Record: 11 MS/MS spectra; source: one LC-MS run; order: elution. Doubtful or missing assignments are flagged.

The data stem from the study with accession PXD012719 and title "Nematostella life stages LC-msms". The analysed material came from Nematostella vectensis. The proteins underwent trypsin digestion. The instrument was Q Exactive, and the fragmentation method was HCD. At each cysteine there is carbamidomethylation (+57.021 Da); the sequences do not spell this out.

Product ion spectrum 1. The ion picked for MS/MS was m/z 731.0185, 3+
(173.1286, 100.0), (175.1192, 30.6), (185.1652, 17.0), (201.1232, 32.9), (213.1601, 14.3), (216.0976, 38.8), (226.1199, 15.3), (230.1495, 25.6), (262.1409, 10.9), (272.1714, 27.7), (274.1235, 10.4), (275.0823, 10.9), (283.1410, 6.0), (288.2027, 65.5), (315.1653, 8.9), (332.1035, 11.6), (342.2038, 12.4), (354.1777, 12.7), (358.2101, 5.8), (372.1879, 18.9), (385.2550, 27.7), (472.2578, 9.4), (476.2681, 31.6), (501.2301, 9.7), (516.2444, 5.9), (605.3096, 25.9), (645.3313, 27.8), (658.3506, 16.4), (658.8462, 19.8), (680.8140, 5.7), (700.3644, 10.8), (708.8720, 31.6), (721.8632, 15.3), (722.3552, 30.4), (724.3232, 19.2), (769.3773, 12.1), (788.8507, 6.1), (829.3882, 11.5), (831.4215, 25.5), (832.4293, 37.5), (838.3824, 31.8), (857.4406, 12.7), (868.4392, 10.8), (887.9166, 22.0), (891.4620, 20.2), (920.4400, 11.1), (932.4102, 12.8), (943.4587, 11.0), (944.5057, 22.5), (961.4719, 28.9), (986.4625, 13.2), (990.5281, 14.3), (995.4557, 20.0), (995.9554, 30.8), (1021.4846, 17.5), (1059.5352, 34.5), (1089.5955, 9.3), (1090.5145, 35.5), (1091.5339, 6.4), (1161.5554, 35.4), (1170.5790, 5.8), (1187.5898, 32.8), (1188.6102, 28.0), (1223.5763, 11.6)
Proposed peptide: SLSQVVESHTCQQTETLDK with an M+1 precursor
Est. probability: 99%
Calculated monoisotopic mass: 2189.0270 Da
Bond coverage: 10 of 18
Annotated peaks: a2 173.1286, b2 201.1232, y14^2 838.3824, y4 476.2681, y17^2 13C 995.9554, y5 605.3096, y15^2 887.9166, y17^2 995.4557, y12^2 724.3232, y17-H2O^2 986.4625, y10 1223.5763, y14-H2O^2 829.3882, y2 262.1409, internal SQV 315.1653, y13^2 788.8507, y11^2 680.8140

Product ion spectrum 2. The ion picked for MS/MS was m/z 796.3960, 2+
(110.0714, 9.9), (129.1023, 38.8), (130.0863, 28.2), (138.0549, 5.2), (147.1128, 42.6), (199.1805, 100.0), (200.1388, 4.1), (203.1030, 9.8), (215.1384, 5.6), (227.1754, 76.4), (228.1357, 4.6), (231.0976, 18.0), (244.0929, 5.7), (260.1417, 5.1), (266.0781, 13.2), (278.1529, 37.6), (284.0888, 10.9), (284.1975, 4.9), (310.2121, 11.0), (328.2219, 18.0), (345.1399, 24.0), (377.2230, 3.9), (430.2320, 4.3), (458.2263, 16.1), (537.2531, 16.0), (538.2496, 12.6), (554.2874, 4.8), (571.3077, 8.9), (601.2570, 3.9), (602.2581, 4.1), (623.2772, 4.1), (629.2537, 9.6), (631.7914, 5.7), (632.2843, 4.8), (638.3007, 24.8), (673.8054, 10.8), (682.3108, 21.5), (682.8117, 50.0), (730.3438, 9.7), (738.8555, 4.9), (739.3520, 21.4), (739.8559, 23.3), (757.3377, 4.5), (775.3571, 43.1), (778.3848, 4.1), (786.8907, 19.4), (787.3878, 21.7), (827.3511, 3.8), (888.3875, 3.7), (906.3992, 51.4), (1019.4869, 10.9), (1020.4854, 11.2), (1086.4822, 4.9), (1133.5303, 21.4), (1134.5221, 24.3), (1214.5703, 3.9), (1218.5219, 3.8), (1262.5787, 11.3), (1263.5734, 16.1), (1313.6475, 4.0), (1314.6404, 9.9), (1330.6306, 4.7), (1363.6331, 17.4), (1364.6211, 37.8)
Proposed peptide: ILTENIMHTCVMK with an M+2 precursor
Est. probability: 99%
Calculated monoisotopic mass: 1588.7775 Da
Bond coverage: 12 of 12
Annotated peaks: a2 199.1805, b2 227.1754, y7 906.3992, y11^2 13C 682.8117, y6 775.3571, y1 147.1128, y1-H2O 129.1023, y2 278.1529, y1-NH3 130.0863, y5 638.3007, internal TEN 345.1399, y12^2 13C2 739.8559, prec-NH3^2 13C 787.3878, y11^2 682.3108, y12^2 13C 739.3520, y9 1133.5303, prec-NH3^2 786.8907, b3 328.2219, internal TE 231.0976, y11 1363.6331, y10 13C 1263.5734, internal LTEN 458.2263, y4 537.2531, y10 1262.5787, y8 13C 1020.4854, b3-H2O 310.2121, y8 1019.4869, y11-NH3^2 673.8054, H immonium 110.0714, internal TE-CO 203.1030, y12-NH3^2 730.3438, b5 571.3077, internal EN 244.0929, y10^2 631.7914, internal LT 215.1384, y2-H2O 260.1417, y12^2 738.8555, b5-NH3 554.2874, internal NI 228.1357, y6-H2O 757.3377, y10-NH3^2 623.2772, internal NI-CO 200.1388, y3 377.2230, y7-H2O 888.3875

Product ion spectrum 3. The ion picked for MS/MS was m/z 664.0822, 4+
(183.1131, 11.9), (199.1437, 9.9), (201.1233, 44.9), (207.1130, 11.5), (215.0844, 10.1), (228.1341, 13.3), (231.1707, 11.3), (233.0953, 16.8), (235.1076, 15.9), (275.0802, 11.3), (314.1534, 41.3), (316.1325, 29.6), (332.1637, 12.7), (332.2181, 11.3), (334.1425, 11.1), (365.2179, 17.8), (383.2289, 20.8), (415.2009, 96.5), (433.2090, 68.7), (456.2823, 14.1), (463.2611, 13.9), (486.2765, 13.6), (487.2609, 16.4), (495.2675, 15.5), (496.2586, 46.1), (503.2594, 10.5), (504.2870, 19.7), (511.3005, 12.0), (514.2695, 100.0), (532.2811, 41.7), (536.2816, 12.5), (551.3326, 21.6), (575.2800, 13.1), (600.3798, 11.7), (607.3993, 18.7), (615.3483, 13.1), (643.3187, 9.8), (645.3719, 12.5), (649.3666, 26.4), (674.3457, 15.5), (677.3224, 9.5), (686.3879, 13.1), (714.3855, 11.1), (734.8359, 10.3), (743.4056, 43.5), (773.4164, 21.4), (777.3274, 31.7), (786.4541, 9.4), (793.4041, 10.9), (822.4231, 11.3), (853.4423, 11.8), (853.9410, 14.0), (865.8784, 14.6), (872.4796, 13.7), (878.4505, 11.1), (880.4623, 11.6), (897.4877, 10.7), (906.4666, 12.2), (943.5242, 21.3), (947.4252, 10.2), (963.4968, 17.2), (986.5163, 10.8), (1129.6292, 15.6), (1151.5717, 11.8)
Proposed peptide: no reliable match

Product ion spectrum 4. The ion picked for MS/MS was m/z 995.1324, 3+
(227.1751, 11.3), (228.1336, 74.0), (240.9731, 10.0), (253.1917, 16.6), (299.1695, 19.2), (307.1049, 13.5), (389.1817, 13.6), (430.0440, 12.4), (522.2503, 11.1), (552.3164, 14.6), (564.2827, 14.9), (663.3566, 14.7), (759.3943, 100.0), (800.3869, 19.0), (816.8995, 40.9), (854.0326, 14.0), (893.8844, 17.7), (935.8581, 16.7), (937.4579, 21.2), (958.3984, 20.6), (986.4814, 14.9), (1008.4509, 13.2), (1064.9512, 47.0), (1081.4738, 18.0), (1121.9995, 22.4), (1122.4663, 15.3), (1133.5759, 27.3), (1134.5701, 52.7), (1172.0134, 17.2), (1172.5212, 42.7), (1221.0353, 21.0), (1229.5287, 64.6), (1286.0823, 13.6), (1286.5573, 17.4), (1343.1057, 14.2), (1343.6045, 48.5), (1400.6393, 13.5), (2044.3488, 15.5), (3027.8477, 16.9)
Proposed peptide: ALINLDTLDVECEDESLDHHVSCAVK with an M+1 precursor
Est. probability: 90%
Calculated monoisotopic mass: 2981.3747 Da
Bond coverage: 8 of 25
Annotated peaks: y21^2 1229.5287, y23^2 13C 1343.6045, y18^2 1064.9512, y20^2 13C 1172.5212, y8 937.4579, y21-NH3^2 1221.0353, y20^2 1172.0134, y5 564.2827, y6 663.3566, y23^2 1343.1057, y22^2 1286.0823

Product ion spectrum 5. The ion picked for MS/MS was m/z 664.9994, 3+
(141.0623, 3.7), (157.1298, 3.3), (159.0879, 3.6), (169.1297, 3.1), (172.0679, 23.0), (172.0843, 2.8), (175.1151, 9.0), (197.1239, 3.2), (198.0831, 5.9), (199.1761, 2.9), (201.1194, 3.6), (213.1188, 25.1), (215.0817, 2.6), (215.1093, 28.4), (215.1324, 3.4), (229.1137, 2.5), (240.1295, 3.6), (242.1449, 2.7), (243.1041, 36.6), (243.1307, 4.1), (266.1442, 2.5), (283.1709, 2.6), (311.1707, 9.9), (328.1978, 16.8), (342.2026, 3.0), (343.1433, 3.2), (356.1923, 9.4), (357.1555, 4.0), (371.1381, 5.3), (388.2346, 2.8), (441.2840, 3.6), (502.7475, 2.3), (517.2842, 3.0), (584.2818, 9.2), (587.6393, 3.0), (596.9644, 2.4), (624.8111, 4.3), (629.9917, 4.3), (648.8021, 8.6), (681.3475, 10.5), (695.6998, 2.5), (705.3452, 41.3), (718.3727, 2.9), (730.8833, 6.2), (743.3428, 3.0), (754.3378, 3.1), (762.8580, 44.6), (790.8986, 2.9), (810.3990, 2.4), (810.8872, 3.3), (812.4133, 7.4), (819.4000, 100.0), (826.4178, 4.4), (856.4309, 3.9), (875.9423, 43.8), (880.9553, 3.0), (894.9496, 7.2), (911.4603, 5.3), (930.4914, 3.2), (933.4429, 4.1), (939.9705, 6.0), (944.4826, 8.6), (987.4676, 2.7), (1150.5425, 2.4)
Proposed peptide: unknown

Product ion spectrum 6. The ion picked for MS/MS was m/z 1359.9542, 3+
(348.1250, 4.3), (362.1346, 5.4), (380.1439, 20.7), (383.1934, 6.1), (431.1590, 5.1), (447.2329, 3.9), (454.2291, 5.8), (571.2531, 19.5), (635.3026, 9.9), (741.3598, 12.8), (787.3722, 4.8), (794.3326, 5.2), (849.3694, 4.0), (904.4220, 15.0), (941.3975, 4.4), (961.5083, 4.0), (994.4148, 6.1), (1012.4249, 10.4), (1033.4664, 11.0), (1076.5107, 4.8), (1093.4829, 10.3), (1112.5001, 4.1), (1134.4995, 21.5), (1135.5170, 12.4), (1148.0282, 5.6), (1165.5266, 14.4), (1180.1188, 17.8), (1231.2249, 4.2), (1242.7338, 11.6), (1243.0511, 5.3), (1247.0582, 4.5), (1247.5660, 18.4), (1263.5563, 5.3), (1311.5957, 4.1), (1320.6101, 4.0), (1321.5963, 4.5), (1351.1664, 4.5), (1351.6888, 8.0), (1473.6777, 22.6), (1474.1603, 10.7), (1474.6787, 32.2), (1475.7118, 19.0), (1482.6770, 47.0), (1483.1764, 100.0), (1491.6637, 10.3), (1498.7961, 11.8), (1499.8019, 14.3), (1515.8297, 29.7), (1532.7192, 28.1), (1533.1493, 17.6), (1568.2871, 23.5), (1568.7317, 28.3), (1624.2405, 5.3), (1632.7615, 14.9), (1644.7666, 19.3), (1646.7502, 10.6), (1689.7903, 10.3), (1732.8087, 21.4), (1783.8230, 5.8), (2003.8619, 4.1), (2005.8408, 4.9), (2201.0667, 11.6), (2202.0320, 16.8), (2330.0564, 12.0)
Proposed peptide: YTDMTSLEAVPTSSVYPTKDEDGNPLETEYGLCTYK with an M+3 precursor
Est. probability: 90%
Calculated monoisotopic mass: 4073.8286 Da
Bond coverage: 15 of 35
Annotated peaks: y26^2 13C 1483.1764, y26^2 1482.6770, y12 13C 1474.6787, y12 1473.6777, y9 1134.4995, b3 380.1439, y4 571.2531, y14 1644.7666, y21^2 13C 1247.5660, y7 904.4220, y20^2 1165.5266, y6 741.3598, y20 2330.0564, y8 1033.4664, y26-NH3^2 1474.1603, b9 1012.4249, b10-H2O 1093.4829, internal PTSSVY 635.3026, b9-H2O 994.4148, internal NPLE 454.2291, b3-H2O 362.1346, y10 1263.5563, b7-H2O 794.3326, y21^2 1247.0582, b8 941.3975, internal TDM 348.1250, y17 2003.8619

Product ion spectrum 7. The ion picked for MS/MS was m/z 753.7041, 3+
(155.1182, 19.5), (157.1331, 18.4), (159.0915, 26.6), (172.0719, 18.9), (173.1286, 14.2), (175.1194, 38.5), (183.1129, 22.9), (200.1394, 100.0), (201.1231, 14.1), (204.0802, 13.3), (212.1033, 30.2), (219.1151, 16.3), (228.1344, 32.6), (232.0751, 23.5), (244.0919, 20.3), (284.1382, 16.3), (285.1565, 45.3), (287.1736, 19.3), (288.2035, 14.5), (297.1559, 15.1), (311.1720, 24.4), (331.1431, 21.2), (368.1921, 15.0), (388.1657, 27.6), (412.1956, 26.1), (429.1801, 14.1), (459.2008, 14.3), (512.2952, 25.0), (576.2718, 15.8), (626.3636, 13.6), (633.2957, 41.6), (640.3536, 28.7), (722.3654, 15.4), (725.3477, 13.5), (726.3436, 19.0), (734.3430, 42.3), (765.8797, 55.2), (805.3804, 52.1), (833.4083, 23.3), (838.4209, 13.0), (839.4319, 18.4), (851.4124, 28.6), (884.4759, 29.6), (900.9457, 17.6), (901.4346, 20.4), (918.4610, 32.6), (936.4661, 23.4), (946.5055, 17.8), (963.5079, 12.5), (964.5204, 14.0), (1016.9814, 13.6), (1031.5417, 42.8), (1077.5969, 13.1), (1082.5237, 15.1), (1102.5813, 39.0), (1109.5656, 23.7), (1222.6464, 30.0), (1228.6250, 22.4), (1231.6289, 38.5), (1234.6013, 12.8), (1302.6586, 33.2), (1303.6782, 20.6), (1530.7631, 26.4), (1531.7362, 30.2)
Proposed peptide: AISWCPWQPNVLATGGGTADR with an M+2 precursor
Est. probability: 90%
Calculated monoisotopic mass: 2256.0746 Da
Bond coverage: 7 of 20
Annotated peaks: y9 805.3804, y8 734.3430, y7 633.2957, y1 175.1194, y10 918.4610, W immonium 159.0915, y13 1228.6250, y10-NH3 901.4346, a2 157.1331, y6 576.2718

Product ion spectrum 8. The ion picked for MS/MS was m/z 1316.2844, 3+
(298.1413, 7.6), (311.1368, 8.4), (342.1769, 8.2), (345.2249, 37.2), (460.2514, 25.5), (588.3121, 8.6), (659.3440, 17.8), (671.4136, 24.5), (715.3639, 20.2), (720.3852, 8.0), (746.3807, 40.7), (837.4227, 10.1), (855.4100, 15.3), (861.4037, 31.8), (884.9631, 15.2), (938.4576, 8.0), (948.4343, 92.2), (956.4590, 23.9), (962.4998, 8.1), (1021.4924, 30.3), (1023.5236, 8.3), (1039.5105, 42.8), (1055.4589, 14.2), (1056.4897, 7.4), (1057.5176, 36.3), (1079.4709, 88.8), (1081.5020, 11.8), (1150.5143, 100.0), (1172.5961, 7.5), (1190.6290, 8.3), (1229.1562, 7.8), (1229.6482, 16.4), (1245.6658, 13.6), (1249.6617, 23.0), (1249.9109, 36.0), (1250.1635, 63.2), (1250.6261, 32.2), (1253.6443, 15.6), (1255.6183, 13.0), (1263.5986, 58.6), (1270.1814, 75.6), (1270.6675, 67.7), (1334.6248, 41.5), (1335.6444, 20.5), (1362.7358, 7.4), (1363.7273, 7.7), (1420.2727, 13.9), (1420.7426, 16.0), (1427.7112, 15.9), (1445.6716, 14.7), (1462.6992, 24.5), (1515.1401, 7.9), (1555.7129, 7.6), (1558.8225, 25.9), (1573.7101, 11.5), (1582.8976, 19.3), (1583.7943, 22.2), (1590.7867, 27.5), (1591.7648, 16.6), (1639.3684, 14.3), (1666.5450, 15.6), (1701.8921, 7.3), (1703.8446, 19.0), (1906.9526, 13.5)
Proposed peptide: ATGTPAEGGLTTPVQASDQEEAMLQQALAMSDSAQDIGR with an M+1 precursor
Est. probability: 85%
Alternative assignments: none of these 15%
Calculated monoisotopic mass: 3944.8368 Da
Bond coverage: 17 of 38
Annotated peaks: y11 1150.5143, y9 948.4343, y10 1079.4709, y12 1263.5986, b12-H2O 1039.5105, y13 1334.6248, y7 746.3807, y3 345.2249, b12 1057.5176, y8 861.4037, y4 460.2514, y14 1462.6992, b11 956.4590, y16 1703.8446, y6 659.3440, b14 1253.6443, b10 855.4100, y14-NH3 1445.6716, y15-NH3 1573.7101, b10-H2O 837.4227, y5 588.3121, b11-H2O 938.4576, internal PAE 298.1413

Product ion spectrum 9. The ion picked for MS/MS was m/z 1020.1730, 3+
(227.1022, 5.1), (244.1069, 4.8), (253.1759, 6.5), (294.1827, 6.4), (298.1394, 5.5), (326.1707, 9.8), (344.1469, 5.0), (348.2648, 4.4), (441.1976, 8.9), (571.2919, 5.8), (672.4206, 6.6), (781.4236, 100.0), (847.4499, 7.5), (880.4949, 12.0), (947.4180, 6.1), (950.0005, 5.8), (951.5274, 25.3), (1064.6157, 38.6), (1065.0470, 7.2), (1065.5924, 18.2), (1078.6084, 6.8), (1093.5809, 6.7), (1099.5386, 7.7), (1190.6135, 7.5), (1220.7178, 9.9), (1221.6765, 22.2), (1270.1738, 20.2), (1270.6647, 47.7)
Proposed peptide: IDDPLDSCPVHMGGGVWGVLAVPLFNYK with an M+2 precursor
Est. probability: 90%
Calculated monoisotopic mass: 3055.4936 Da
Bond coverage: 9 of 27
Annotated peaks: y6 781.4236, y9 1064.6157, y8 951.5274, y7 880.4949, y11 1220.7178, internal DPL 326.1707, b4 441.1976, b18^2 947.4180, y4 571.2919, b3 344.1469, internal WG 244.1069

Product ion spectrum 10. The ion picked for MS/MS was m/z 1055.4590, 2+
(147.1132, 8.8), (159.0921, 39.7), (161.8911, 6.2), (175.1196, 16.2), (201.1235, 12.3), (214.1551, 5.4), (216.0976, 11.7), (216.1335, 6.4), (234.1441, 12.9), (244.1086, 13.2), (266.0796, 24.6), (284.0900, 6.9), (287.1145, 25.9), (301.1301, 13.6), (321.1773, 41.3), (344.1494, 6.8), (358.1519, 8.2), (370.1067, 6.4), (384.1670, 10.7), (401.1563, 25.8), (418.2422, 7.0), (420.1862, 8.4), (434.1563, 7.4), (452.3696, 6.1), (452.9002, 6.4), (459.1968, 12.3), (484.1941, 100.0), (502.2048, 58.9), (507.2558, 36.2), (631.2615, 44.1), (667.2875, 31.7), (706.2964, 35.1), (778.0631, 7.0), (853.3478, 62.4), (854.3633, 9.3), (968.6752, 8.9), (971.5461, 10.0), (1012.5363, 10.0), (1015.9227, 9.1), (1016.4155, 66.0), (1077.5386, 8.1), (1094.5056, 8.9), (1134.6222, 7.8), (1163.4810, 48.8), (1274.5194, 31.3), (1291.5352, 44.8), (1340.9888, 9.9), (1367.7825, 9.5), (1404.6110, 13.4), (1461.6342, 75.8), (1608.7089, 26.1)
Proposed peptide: (+43.01)-GWNTFGLQFYGECWSSK
Est. probability: 85%
Alternative assignments: none of these 15%
Calculated monoisotopic mass: 2108.9051 Da
Bond coverage: 14 of 16
Annotated peaks: b4-H2O 484.1941, y12 1461.6342, y8 1016.4155, y7 853.3478, b4 502.2048, y9 1163.4810, y10 1291.5352, b5-H2O 631.2615, y3 321.1773, W immonium 159.0921, y4 507.2558, b6 706.2964, y5 667.2875, y10-NH3 1274.5194, y13 1608.7089, b2 287.1145, b3 401.1563, internal WN 301.1301, y11 1404.6110, y2 234.1441, internal NT 216.0976, b9 1094.5056, y1 147.1132, internal NTFG 420.1862, y2-H2O 216.1335

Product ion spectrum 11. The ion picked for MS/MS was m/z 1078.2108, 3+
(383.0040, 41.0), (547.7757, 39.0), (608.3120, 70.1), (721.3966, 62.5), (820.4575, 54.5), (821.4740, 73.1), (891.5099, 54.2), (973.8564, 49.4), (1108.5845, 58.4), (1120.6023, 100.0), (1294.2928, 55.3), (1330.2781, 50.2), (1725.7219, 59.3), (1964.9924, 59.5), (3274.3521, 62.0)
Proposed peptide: EDWKLDTLCDLYETLTITQAVIFANTR with an M+3 precursor
Est. probability: 60%
Alternative assignments: none of these 40%
Annotated peaks: y10 1120.6023, y5 608.3120, y6 721.3966, y7 820.4575, y8 891.5099